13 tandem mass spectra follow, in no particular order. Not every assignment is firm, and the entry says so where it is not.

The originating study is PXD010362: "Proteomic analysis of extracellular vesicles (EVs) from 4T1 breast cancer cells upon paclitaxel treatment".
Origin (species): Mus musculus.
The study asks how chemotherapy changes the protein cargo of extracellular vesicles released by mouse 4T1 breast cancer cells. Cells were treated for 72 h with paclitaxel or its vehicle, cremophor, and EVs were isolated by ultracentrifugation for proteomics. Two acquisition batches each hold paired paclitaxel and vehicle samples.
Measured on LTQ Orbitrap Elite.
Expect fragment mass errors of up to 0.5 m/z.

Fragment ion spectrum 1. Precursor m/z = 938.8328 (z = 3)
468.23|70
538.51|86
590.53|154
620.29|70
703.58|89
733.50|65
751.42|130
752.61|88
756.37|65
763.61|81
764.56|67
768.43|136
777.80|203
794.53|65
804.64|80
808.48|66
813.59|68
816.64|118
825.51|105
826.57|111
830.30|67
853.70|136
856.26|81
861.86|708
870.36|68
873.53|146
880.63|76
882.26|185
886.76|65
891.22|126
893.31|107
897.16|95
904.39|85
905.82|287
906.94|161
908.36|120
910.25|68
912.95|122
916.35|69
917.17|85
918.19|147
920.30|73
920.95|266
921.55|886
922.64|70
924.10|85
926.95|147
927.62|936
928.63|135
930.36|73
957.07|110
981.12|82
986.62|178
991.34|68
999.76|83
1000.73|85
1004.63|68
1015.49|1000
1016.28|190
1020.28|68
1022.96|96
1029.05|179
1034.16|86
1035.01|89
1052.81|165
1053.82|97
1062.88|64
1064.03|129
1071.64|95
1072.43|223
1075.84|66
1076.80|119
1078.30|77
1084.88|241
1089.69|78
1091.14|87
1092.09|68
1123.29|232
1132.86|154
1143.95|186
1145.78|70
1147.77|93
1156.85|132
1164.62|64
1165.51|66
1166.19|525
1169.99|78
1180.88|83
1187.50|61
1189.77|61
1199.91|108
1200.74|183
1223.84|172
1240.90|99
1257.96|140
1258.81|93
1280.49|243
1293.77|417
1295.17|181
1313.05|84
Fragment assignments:
590.53 → y(5)
703.58 → y(6)
804.64 → y(7)
905.82 → y(8)
1052.81 → y(9)
763.61 → y(13)++
861.86 → y(15)++
930.36 → y(16)++
1015.49 → y(18)++
882.26 → b(16)++
1075.84 → b(10)-H2O
1076.80 → b(10)-NH3
1156.85 → b(21)++ or y(21)-H2O++
906.94 → y(8) iso1
1053.82 → y(9) iso1
Likeliest peptide: QQLDSTIGIHPVC[Carbamidomethyl]AEIFTTLSVTKR
ID confidence: 0.99

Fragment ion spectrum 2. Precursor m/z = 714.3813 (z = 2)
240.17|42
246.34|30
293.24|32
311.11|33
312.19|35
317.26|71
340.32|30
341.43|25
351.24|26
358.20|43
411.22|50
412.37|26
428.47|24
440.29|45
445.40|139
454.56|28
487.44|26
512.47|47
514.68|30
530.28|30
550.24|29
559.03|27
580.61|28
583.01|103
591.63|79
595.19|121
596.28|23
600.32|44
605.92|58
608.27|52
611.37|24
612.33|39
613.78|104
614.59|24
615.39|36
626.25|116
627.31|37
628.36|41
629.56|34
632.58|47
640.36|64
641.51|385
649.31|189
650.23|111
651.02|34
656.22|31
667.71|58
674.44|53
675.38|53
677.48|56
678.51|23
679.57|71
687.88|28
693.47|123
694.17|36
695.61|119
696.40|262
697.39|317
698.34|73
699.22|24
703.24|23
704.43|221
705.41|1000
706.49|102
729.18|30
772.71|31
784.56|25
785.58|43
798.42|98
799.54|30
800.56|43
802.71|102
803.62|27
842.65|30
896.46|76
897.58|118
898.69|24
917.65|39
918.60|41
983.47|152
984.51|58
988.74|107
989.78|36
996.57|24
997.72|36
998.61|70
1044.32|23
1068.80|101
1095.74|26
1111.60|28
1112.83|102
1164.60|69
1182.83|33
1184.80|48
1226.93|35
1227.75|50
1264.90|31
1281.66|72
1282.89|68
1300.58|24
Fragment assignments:
246.34 → y(2)
317.26 → y(3)
445.40 → y(4)
674.44 → y(6)
802.71 → y(7)
917.65 → y(8)
988.74 → y(9)
595.19 → y(11)++
240.17 → b(2)
311.11 → b(3)
440.29 → b(4)
626.25 → b(6)
983.47 → b(9)
1111.60 → b(10)
1281.66 → b(12)
641.51 → b(12)++
784.56 → y(7)-H2O
293.24 → b(3)-H2O
608.27 → b(6)-H2O
1164.60 → b(11)-H2O
705.41 → precursor-H2O++
627.31 → b(6) iso1
803.62 → y(7) iso1
984.51 → b(9) iso1
989.78 → y(9) iso1
Likeliest peptide: [Ammonia-loss]-QKAEADKNDKAVK
ID confidence: 0.99

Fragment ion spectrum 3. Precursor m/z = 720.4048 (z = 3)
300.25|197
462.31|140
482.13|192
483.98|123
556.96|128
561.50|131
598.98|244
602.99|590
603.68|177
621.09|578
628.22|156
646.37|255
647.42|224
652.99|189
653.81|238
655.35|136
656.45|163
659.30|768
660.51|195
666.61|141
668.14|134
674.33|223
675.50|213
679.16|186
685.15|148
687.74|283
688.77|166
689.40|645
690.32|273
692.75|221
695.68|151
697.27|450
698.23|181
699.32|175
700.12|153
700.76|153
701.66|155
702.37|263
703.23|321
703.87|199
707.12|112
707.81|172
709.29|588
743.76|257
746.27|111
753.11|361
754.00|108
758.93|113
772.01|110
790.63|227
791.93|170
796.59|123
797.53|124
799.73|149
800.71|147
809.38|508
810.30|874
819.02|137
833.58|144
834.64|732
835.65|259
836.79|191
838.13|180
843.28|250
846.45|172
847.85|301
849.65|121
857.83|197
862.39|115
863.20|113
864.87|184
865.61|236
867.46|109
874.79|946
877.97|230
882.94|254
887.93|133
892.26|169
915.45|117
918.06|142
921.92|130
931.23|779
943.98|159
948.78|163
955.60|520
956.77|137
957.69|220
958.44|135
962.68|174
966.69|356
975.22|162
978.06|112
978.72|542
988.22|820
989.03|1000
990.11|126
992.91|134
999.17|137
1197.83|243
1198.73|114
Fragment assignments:
561.50 → y(5)
674.33 → y(6)
834.64 → y(7)
962.68 → y(8)
602.99 → y(10)++
753.11 → y(13)++
809.38 → y(14)++
621.09 → y(16)+++
988.22 → y(17)++
659.30 → y(17)+++
300.25 → b(3)
655.35 → b(6)
955.60 → b(9)
957.69 → b(17)++
835.65 → y(7) iso1
956.77 → b(9) iso1
Likeliest peptide: ALDLELKGDIEKC[Carbamidomethyl]LTTIVK
ID confidence: 0.99

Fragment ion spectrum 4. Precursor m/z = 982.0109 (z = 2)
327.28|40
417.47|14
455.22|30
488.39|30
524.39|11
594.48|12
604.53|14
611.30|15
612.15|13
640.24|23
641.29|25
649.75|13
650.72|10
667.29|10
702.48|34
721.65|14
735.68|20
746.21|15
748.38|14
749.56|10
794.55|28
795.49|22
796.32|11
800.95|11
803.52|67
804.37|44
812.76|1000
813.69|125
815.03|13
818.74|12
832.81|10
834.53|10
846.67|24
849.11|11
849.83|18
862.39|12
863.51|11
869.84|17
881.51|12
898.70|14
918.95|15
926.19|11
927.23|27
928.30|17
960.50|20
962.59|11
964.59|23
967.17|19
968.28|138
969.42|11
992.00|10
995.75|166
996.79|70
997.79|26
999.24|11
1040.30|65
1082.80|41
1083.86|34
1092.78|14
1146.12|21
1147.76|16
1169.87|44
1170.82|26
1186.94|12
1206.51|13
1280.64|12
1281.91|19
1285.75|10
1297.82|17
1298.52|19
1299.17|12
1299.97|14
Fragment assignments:
488.39 → y(5)
702.48 → y(7)
995.75 → y(10)
1082.80 → y(11)
1169.87 → y(12)
812.76 → y(17)++
794.55 → b(8)
968.28 → b(10)
803.52 → y(17)-H2O++
969.42 → b(10) iso1
996.79 → y(10) iso1
1083.86 → y(11) iso1
1170.82 → y(12) iso1
Likeliest peptide: [Ammonia-loss]-QLDPGGDQSSPPVTLAAAKK
ID confidence: 0.99

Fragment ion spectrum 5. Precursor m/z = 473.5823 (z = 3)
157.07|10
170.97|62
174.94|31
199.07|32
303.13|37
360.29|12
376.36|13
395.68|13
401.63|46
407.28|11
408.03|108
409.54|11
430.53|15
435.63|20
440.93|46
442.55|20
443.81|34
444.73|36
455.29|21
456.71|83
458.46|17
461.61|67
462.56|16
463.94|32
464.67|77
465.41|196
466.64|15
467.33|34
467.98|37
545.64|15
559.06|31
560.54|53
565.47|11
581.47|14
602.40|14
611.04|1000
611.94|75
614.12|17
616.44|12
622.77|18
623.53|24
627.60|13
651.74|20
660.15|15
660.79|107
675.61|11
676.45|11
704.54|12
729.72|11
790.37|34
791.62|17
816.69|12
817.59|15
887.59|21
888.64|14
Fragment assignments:
174.94 → y(1)
303.13 → y(2)
444.73 → y(6)++
560.54 → y(8)++
611.04 → y(9)++
408.03 → y(9)+++
660.79 → y(10)++
199.07 → b(2)
170.97 → a(2)
Likeliest peptide: VVTC[Carbamidomethyl]AHRYEKR
ID confidence: 0.99

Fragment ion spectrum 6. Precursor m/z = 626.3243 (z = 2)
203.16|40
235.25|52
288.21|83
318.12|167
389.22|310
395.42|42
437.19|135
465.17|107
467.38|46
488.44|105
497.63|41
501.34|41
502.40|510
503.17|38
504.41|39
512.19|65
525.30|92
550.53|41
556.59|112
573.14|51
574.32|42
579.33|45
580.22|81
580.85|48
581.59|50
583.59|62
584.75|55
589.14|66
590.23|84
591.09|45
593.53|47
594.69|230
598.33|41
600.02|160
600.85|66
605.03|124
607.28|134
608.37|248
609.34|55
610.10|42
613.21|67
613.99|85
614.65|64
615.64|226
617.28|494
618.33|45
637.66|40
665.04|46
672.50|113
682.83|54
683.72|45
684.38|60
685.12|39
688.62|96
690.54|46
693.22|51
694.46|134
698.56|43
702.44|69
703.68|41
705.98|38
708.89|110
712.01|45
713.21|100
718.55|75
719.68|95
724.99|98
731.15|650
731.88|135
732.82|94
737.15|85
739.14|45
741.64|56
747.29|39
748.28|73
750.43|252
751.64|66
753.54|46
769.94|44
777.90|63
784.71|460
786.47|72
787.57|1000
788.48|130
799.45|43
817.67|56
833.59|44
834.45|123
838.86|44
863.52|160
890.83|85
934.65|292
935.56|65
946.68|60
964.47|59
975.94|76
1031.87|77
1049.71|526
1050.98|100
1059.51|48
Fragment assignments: none made
Likeliest peptide: none found

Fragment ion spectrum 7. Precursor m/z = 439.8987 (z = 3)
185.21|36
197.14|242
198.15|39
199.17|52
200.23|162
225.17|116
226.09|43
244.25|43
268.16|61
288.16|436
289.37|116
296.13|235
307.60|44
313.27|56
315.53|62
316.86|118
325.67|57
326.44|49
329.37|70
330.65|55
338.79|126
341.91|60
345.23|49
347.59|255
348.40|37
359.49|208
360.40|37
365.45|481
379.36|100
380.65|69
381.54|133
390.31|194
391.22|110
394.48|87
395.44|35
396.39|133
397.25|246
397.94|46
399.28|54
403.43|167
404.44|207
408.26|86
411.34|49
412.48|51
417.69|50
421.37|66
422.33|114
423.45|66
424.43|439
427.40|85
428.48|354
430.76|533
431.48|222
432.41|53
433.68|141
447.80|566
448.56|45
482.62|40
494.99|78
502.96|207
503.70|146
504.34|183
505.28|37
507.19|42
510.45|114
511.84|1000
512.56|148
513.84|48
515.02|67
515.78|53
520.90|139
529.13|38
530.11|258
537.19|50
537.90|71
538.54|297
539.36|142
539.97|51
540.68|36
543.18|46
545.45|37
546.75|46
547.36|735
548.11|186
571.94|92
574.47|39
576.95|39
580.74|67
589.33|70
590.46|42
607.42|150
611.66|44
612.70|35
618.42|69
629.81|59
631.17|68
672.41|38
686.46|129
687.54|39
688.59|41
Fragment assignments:
288.16 → y(2)
403.43 → y(3)
504.34 → y(4)
316.86 → y(5)++
390.31 → y(6)++
447.80 → y(7)++
511.84 → y(8)++
547.36 → y(9)++
365.45 → y(9)+++
225.17 → b(2)
296.13 → b(3)
424.43 → b(4)
686.46 → b(6)
197.14 → a(2)
505.28 → y(4) iso1
687.54 → b(6) iso1
Likeliest peptide: [Dehydrated]-EIAQDFKTDLR
ID confidence: 0.99

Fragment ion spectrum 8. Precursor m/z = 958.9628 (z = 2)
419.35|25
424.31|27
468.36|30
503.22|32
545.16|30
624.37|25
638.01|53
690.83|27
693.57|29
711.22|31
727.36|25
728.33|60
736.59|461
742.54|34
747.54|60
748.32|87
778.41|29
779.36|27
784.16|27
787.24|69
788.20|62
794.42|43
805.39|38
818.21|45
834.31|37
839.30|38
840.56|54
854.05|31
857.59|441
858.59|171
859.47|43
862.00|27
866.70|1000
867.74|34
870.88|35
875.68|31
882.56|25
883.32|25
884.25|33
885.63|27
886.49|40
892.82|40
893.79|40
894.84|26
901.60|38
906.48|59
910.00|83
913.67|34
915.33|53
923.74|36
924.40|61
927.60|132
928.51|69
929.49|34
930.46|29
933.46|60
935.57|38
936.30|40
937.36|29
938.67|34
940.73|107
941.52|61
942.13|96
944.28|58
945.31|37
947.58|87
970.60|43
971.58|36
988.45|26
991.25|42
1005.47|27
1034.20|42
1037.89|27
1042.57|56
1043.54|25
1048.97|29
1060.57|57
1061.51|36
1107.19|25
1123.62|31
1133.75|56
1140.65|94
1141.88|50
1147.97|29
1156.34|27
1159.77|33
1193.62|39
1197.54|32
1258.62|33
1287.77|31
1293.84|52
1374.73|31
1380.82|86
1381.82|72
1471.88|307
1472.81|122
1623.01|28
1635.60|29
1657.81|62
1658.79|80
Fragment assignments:
857.59 → y(7)
970.60 → y(8)
1133.75 → y(9)
1293.84 → y(10)
1380.82 → y(11)
1623.01 → y(13)
424.31 → b(3)
624.37 → b(5)
947.58 → b(7)
1060.57 → b(8)
1657.81 → b(13)
742.54 → y(6)-H2O
840.56 → y(7)-NH3
1042.57 → b(8)-H2O
1140.65 → b(9)-NH3
858.59 → y(7) iso1
1043.54 → b(8)-H2O iso1
1061.51 → b(8) iso1
1381.82 → y(11) iso1
1658.79 → b(13) iso1
Likeliest peptide: MYELSC[Carbamidomethyl]YLPQEKDLK
ID confidence: 0.99

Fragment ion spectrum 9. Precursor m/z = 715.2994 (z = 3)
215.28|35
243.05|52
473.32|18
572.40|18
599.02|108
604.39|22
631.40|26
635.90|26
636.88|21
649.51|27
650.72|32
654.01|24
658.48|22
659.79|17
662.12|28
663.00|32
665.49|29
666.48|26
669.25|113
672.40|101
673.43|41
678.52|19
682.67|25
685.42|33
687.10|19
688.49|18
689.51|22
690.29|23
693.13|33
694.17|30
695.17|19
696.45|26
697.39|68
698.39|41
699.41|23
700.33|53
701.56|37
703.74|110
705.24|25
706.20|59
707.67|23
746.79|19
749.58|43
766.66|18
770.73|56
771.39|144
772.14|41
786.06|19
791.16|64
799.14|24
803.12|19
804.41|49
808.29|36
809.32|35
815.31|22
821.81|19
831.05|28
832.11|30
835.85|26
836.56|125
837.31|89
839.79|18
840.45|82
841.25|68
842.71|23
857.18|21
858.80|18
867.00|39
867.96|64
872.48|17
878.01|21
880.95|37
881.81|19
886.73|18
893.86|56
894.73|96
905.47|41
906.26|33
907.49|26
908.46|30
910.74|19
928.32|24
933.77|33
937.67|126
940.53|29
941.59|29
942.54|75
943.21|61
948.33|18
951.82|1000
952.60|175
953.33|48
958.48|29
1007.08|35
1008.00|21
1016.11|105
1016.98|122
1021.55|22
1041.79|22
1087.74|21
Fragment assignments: none made
Likeliest peptide: no confident match

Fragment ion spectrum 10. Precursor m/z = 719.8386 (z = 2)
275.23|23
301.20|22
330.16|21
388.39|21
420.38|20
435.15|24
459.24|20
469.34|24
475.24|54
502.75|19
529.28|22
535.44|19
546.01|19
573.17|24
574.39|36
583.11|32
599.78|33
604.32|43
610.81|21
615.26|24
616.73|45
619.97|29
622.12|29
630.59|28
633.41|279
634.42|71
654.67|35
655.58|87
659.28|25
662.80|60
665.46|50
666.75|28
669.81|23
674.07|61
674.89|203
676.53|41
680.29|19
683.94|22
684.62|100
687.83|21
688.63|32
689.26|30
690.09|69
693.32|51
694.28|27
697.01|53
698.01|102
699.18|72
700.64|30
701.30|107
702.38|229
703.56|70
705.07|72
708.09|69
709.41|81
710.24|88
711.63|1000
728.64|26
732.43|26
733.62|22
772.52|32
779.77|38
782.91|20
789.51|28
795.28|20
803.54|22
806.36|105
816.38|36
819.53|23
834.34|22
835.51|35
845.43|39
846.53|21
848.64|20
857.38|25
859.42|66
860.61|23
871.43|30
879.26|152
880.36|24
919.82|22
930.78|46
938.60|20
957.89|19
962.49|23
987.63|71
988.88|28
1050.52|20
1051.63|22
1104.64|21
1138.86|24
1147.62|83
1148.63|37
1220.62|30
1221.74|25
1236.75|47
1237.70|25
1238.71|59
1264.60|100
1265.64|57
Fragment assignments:
633.41 → y(5)
789.51 → y(6)
275.23 → b(2)
435.15 → b(3)
806.36 → b(7)
1050.52 → b(9)
1264.60 → b(11)
772.52 → y(6)-NH3
1147.62 → y(10)-NH3
475.24 → b(4)-NH3
634.42 → y(5) iso1
1148.63 → y(10)-NH3 iso1
1265.64 → b(11) iso1
Likeliest peptide: NC[Carbamidomethyl]C[Carbamidomethyl]GASRPFTLR
ID confidence: 0.99

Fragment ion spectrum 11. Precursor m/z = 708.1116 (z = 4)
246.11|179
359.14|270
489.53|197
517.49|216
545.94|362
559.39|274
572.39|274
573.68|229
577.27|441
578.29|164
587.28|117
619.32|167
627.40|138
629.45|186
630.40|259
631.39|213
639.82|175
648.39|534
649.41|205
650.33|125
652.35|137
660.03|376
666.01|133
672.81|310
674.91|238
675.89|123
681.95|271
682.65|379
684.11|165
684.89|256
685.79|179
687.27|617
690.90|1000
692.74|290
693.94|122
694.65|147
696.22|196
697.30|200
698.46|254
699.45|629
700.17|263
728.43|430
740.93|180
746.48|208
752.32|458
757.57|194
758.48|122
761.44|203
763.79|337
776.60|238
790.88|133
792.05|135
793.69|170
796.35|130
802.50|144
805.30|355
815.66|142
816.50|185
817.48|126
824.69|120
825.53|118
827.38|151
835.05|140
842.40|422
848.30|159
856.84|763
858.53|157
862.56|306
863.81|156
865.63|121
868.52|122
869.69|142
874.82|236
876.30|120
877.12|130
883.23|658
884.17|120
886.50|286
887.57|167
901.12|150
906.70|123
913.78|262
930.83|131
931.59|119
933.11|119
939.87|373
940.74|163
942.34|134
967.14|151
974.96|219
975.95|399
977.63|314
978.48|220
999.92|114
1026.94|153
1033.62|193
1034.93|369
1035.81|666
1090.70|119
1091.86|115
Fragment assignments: none made
Likeliest peptide: no confident match

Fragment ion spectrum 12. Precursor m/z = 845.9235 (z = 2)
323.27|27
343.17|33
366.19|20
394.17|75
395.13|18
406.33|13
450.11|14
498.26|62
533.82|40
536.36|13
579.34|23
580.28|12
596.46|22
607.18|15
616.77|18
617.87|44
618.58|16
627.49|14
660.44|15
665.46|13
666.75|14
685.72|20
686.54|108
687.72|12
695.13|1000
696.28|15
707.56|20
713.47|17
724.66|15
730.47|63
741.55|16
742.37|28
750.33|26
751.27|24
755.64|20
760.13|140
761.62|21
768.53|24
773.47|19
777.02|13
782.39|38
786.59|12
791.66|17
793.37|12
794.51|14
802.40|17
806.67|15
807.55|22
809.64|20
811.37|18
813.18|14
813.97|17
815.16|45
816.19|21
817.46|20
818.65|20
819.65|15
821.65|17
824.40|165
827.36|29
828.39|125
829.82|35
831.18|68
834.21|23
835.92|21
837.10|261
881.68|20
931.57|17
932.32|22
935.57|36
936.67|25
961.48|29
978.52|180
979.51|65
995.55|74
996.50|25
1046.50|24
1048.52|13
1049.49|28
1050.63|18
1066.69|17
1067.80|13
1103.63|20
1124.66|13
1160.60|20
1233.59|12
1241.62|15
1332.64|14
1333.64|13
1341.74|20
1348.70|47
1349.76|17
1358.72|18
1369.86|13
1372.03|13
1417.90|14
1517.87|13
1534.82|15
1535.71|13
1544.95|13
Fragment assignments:
343.17 → y(3)
596.46 → y(5)
995.55 → y(10)
498.26 → y(10)++
533.82 → y(11)++
617.87 → y(13)++
695.13 → y(15)++
1348.70 → b(14)
579.34 → y(5)-NH3
978.52 → y(10)-NH3
1049.49 → y(11)-NH3
837.10 → precursor-H2O++
979.51 → y(10)-NH3 iso1
1050.63 → y(11)-NH3 iso1
1349.76 → b(14) iso1
Likeliest peptide: [Acetyl]-MEPGPAAPSSGAPRPAR
ID confidence: 0.99

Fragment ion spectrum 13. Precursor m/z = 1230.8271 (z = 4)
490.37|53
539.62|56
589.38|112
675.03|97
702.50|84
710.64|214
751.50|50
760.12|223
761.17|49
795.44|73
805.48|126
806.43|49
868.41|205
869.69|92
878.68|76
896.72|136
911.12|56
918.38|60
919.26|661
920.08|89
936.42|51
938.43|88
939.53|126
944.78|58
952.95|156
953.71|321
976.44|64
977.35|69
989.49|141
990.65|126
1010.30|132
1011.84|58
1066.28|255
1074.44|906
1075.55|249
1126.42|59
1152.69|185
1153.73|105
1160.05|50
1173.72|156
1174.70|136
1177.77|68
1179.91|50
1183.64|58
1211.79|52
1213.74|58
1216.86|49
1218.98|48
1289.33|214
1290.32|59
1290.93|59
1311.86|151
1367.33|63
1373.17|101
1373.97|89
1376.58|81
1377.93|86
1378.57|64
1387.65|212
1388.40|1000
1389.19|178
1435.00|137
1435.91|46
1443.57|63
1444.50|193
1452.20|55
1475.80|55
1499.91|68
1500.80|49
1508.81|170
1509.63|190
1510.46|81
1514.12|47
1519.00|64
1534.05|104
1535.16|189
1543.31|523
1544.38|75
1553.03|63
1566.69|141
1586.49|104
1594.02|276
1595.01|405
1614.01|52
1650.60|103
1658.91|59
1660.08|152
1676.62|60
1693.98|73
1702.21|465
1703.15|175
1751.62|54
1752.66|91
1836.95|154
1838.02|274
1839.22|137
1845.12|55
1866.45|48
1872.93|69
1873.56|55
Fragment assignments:
490.37 → y(3)
805.48 → y(6)
918.38 → y(7)
989.49 → y(8)
1152.69 → y(9)
1376.58 → y(11)
1475.80 → y(12)
1836.95 → y(15)
919.26 → y(15)++
976.44 → y(16)++
1387.65 → y(23)++
1508.81 → y(25)++
1594.02 → y(27)++
1702.21 → y(29)++
1595.01 → y(42)+++
878.68 → b(7)
977.35 → b(8)
1177.77 → b(10)
589.38 → b(10)++
675.03 → b(12)++
710.64 → b(13)++
1519.00 → b(14)
760.12 → b(14)++
896.72 → b(17)++
952.95 → b(18)++
1010.30 → b(19)++
1074.44 → b(20)++
1435.00 → b(39)+++
806.43 → y(6) iso1
1153.73 → y(9) iso1
Likeliest peptide: HKVREEVVTVGNAVSEGLNQPTDDSC[Carbamidomethyl]FDPYTVSHYAIGEEWER
ID confidence: 0.99